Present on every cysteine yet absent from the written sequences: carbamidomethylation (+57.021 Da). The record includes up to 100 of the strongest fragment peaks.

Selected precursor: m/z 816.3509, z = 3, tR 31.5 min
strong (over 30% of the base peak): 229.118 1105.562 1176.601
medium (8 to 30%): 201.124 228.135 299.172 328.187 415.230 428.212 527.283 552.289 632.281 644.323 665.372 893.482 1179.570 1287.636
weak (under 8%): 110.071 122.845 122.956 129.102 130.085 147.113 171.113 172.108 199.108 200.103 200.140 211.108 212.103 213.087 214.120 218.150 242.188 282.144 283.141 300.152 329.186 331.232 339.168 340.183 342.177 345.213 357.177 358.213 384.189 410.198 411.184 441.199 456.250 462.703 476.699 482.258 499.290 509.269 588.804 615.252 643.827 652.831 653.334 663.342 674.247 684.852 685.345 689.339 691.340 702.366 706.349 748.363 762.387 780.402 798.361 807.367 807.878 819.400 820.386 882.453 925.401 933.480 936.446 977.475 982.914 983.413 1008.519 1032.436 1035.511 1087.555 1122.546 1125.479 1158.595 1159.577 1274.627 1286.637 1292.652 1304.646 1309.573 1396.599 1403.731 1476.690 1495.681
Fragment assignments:
H immonium	110.07
y1-H2O	129.10
y1-NH3	130.09
y1	147.11
a2	171.11
b2	199.11
y2-H2O	200.14
y2-NH3	201.12
y2	218.15
y3	331.23
b4	384.19
b9^2+	476.70
y6	689.34
y14-H2O^2+	807.88
y7	820.39
y16^2+	925.40
y8	933.48
y17^2+	982.91
y17^2+ iso1	983.41
y18^2+	1032.44
y11	1309.57
y12	1396.60
y13	1495.68
Call: TPNAVDGCHVSCSELMENDIAK (90%)
Mods: only the fixed ones
Formula: C98H159N29O38S3
Theoretical neutral mass: 2446.0563 Da
Error: -10.4 ppm
Backbone bonds with an ion: 13 of 21
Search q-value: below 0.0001
Measured neutral mass: 2446.031 Da
Order not fixed by the main ion series: T1-P2, N3-A4, G7-H9, C12-E14, E17-D19

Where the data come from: The biological source of the sample is Bos taurus. The study follows how the rumen epithelium of dairy calves changes in protein make-up from birth to after weaning. Male Holstein calves were sampled at day 0, 30, 60 and 90 of age, five per age. Their rumen epithelium was profiled by label-free shotgun proteomics. Experimental condition: strain: Holstein; material: rumen epithelium. Digestion protease: trypsin. Mass spectrometer Q Exactive HF, fragmentation HCD.